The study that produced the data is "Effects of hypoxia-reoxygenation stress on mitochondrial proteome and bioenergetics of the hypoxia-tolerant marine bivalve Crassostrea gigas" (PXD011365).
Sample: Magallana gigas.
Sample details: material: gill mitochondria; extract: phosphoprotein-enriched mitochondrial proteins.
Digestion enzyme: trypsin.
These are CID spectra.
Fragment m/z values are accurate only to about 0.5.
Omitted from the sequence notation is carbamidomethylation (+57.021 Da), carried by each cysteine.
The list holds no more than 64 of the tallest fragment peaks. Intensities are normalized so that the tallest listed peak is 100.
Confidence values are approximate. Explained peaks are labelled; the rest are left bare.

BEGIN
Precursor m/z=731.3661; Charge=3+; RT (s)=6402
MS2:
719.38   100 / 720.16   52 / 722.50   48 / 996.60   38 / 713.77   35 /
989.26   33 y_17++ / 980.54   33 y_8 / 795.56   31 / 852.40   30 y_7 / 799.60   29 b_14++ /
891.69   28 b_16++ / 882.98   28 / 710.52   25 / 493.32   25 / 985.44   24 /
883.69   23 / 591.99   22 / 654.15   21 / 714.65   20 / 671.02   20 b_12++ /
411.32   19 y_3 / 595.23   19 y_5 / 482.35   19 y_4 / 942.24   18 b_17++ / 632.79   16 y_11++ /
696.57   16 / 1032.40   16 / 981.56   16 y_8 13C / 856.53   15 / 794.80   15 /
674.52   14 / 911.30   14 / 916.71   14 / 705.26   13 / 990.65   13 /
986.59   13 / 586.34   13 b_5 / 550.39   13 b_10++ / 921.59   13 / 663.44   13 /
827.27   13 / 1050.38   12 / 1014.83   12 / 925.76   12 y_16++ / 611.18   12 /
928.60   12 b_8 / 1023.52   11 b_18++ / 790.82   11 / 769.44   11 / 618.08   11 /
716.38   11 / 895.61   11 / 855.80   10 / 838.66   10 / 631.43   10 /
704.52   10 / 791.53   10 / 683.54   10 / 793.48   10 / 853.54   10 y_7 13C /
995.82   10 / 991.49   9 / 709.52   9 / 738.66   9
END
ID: LTQNEDNLNGLQQELATYK
Reliability: 0.99
Modified residues: none
Molecular formula: C93H150N26O35
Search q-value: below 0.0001
Order not fixed by the main ion series: L1-T2, N4-E5, D6-L8, N9-G10, Q13-E14